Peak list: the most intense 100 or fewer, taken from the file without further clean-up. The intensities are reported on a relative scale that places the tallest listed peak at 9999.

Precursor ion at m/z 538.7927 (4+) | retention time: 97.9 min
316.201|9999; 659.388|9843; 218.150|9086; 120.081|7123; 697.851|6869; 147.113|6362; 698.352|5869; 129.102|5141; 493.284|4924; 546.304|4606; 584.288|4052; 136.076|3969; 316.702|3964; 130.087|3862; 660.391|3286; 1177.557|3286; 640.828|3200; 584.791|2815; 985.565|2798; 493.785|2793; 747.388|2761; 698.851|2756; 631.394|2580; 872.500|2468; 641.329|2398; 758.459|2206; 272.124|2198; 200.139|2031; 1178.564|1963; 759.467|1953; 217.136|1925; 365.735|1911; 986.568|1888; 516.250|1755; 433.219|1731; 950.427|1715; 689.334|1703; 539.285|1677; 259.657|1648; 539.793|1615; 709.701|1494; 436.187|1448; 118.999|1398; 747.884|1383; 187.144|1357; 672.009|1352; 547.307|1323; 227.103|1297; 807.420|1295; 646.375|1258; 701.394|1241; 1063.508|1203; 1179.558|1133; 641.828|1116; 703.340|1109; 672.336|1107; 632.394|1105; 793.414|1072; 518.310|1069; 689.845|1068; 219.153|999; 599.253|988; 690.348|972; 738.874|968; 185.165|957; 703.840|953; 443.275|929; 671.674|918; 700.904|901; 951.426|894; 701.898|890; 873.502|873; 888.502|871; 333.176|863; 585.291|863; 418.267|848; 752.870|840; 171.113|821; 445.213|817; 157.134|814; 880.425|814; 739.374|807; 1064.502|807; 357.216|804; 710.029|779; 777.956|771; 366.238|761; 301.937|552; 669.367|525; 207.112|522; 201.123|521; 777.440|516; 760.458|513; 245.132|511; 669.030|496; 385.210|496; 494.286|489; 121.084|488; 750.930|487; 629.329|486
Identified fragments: 147.11: y1 +K; 218.15: y2 +A; 333.18: y3 +D; 436.19: y4 +C; 599.25: y5 +Y; 880.43: y8 +PLA; 584.29: y10^2 +MR; 640.83: y11^2 +L; 697.85: y12^2 +N; 747.39: y13^2 +V; 669.03: y17^3; 433.22: b3 +FER; 546.30: b4 +L; 659.39: b5 +I; 758.46: b6 +V; 872.50: b7 +N; 129.10: y1-H2O; 130.09: y1-NH3; 200.14: y2-H2O; 201.12: y2-NH3; 689.33: y12-NH3^2; 738.87: y13-NH3^2; 518.31: a4; 631.39: a5; 217.14: LM-CO internal; 245.13: LM internal; 120.08: imm F; 136.08: imm Y; 121.08: imm F+i; 219.15: y2+i; 547.31: b4+i; 584.79: y10^2+i; 585.29: y10^2+2i; 632.39: a5+i; 641.33: y11^2+i; 641.83: y11^2+2i; 660.39: b5+i; 669.37: y17^3+i; 698.35: y12^2+i; 698.85: y12^2+2i; 739.37: y13-NH3^2+i; 747.88: y13^2+i; 759.47: b6+i; 873.50: b7+i
Peptide call: FERLIVNLMRPLAYCDAK 99%
Modified residues: none
Precursor mass error: +3.9 ppm
Share of listed intensity explained: 59%
Bonds covered: 13 of 17
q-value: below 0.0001

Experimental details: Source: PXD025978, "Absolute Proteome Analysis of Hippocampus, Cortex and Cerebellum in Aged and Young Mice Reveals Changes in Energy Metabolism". In terms of species, the sample is from Mus musculus. Recorded for this sample: strain: C57BL/10J; extract: SDS lysate, MED FASP LysC and trypsin digest. Proteins were cut into peptides with trypsin. The measurements used Q Exactive HF as the mass spectrometer and HCD for fragmentation.